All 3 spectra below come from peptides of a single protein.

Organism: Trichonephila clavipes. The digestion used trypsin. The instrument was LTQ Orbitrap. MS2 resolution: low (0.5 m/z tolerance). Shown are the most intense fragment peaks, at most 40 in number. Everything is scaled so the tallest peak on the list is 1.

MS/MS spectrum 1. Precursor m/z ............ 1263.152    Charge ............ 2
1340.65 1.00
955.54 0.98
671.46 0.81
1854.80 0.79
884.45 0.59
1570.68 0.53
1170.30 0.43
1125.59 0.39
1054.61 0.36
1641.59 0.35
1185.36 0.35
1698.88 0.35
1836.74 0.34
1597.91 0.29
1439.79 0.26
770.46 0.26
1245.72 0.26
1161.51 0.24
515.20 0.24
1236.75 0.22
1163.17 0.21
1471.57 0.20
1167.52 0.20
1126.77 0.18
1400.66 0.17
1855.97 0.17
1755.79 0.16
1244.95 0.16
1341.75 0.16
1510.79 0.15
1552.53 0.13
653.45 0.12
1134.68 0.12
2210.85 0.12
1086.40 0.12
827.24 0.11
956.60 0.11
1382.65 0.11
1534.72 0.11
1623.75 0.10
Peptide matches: {"ISGGPSSQITSAVSQAVANVRPGSSPA": 0.99}
Fragment annotation:
1340.65 1.00 "y14"
955.54 0.98 "y10"
671.46 0.81 "y7"
1854.80 0.79 "b20"
884.45 0.59 "y9"
1570.68 0.53 "b17"
1170.30 0.43 "b25^2"
1125.59 0.39 "y12"
1054.61 0.36 "y11"
1641.59 0.35 "b18"
1185.36 0.35 "b13"
1698.88 0.35 "y18"
1836.74 0.34 "?"
1597.91 0.29 "y17"
1439.79 0.26 "y15"
770.46 0.26 "y8"
1245.72 0.26 "?"
1161.51 0.24 "?"
515.20 0.24 "y6"
1236.75 0.22 "y13-17"
1163.17 0.21 "y25^2"
1471.57 0.20 "b16"
1167.52 0.20 "b13-18"
1126.77 0.18 "y12 13C"
1400.66 0.17 "b15"
1855.97 0.17 "b20 13C"
1755.79 0.16 "b19"
1244.95 0.16 "?"
1341.75 0.16 "y14 13C"
1510.79 0.15 "y16"
1552.53 0.13 "?"
653.45 0.12 "y7-18"
1134.68 0.12 "y24^2"
2210.85 0.12 "y23"
1086.40 0.12 "b12"
827.24 0.11 "b9"
956.60 0.11 "y10 13C"
1382.65 0.11 "b15-18"
1534.72 0.11 "?"
1623.75 0.10 "b18-18"

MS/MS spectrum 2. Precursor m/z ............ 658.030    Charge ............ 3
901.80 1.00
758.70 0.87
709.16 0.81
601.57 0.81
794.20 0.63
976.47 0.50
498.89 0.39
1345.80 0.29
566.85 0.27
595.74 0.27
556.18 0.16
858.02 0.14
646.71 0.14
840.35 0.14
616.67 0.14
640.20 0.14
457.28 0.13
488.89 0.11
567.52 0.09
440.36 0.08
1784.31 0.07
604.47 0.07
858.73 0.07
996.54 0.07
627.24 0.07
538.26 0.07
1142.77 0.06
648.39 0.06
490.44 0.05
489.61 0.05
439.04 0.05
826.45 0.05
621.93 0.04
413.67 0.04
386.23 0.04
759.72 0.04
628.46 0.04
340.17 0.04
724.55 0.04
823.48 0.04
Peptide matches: {"AVSQAVANVRPGSSPAVYAK": 0.99}
Fragment annotation:
901.80 1.00 "y18^2"
758.70 0.87 "y15^2"
709.16 0.81 "y14^2"
601.57 0.81 "y18^3"
794.20 0.63 "y16^2"
976.47 0.50 "y10"
498.89 0.39 "b10^2"
1345.80 0.29 "y13"
566.85 0.27 "y11^2 or b12-18^2"
595.74 0.27 "y18-17^3 or y18-18^3"
556.18 0.16 "b6"
858.02 0.14 "y17^2"
646.71 0.14 "?"
840.35 0.14 "b9"
616.67 0.14 "y12^2"
640.20 0.14 "?"
457.28 0.13 "b5"
488.89 0.11 "y10^2"
567.52 0.09 "?"
440.36 0.08 "?"
1784.31 0.07 "?"
604.47 0.07 "?"
858.73 0.07 "?"
996.54 0.07 "b10"
627.24 0.07 "b7"
538.26 0.07 "?"
1142.77 0.06 "?"
648.39 0.06 "y6"
490.44 0.05 "?"
489.61 0.05 "?"
439.04 0.05 "?"
826.45 0.05 "?"
621.93 0.04 "?"
413.67 0.04 "?"
386.23 0.04 "b4"
759.72 0.04 "?"
628.46 0.04 "?"
340.17 0.04 "?"
724.55 0.04 "?"
823.48 0.04 "b9-17"

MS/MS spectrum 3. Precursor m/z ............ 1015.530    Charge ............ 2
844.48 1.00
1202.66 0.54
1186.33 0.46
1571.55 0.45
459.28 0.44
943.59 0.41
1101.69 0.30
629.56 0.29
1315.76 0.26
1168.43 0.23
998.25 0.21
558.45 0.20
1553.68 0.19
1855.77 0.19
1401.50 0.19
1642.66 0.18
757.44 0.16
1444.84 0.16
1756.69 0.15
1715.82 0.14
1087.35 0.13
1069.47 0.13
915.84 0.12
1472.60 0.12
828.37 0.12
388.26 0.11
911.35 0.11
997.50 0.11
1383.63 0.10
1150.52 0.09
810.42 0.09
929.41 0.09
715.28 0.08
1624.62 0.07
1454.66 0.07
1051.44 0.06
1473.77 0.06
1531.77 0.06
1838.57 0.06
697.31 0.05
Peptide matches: {"ISGGPSSEITSAVSQAVANVR": 0.99}
Fragment annotation:
844.48 1.00 "y8"
1202.66 0.54 "y12"
1186.33 0.46 "b13"
1571.55 0.45 "b17"
459.28 0.44 "y4"
943.59 0.41 "y9"
1101.69 0.30 "y11"
629.56 0.29 "y6"
1315.76 0.26 "y13"
1168.43 0.23 "b13-18"
998.25 0.21 "?"
558.45 0.20 "y5"
1553.68 0.19 "b17-18"
1855.77 0.19 "b20"
1401.50 0.19 "b15"
1642.66 0.18 "b18"
757.44 0.16 "y7"
1444.84 0.16 "y14"
1756.69 0.15 "b19"
1715.82 0.14 "y17"
1087.35 0.13 "b12"
1069.47 0.13 "b12-18"
915.84 0.12 "y19^2"
1472.60 0.12 "b16"
828.37 0.12 "b9"
388.26 0.11 "y3"
911.35 0.11 "b10-18"
997.50 0.11 "y10-17"
1383.63 0.10 "b15-18"
1150.52 0.09 "?"
810.42 0.09 "b9-18"
929.41 0.09 "b10"
715.28 0.08 "b8"
1624.62 0.07 "b18-18"
1454.66 0.07 "b16-18"
1051.44 0.06 "?"
1473.77 0.06 "b16 13C"
1531.77 0.06 "y15"
1838.57 0.06 "?"
697.31 0.05 "b8-18"

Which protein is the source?
Aciniform spidroin 1A variant 1 (AcSp1A1, A0A8X6WHC4).